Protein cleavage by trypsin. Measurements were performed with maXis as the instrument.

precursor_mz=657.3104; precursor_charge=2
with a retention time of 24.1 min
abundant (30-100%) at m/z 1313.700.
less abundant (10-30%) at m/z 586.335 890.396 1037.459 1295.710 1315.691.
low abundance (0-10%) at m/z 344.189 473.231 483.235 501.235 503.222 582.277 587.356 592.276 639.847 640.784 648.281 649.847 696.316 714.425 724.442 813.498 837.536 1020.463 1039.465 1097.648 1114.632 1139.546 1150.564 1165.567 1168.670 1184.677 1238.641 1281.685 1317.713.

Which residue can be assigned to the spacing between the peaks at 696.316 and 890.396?
The gap is 194.080, which matches histidine (H) with carbamidomethylation, residue mass 194.080.

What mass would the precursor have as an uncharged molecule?
Neutral mass: 1312.606 Da; formula: (m/z − 1.00728) × 2.

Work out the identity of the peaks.
y4	582.277
y5 +N	696.316
y6 +H[Carbamidomethyl]	890.396
y7 +F	1037.459
y8 +I	1150.564

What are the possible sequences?
YIFH[Carbamidomethyl]NFMER (confidence 0.90)

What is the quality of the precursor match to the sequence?
The calculated m/z is 657.3084, so the error is +3.0 ppm.

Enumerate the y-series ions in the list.
y4, y5, y6, y7 and y8.